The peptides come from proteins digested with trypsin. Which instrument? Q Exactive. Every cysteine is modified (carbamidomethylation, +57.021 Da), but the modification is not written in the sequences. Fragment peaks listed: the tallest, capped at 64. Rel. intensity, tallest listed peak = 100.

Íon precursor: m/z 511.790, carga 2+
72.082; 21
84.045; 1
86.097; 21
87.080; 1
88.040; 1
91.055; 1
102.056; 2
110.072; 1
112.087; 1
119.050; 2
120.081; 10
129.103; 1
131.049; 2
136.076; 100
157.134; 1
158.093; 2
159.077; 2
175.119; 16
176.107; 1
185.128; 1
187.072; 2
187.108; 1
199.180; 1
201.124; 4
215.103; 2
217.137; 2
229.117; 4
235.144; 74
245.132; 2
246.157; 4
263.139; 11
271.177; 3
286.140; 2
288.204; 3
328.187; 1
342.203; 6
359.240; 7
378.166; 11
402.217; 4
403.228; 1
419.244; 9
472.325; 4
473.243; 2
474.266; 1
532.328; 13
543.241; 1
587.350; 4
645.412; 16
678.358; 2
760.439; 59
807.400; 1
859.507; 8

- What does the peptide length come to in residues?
  It contains 8 residues.

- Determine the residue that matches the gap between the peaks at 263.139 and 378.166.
  The spacing comes out at 115.027. That corresponds to aspartate (D), residue mass 115.027.

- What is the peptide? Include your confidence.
  YVDLIMIR
Assignment confidence: 99%
Alternative assignments: none in contention

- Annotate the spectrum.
  y1 (175.12), y2 (288.20), y3 (419.24), y4 (532.33), y5 (645.41), y6 (760.44), y7 (859.51), b2 (263.14), b3 (378.17), y1-17 (158.09), y2-17 (271.18), y3-17 (402.22), b4-18 (473.24), a2 (235.14), internal-VD-28 (187.11), internal-DL-28 (201.12), internal-VD (215.10), internal-IM-28 (217.14), internal-DL (229.12), internal-IM (245.13), internal-VDL (328.19), internal-DLI (342.20), immonium V (72.08), immonium L/I (86.10), immonium D (88.04), immonium R-17 (112.09), immonium Y (136.08)
Probable co-eluting peptide: DAADVAIAEGFAVER (3+), giving b2 (187.07), y3 (403.23), y4 (474.27), b6 (543.24), y6 (678.36), y7 (807.40)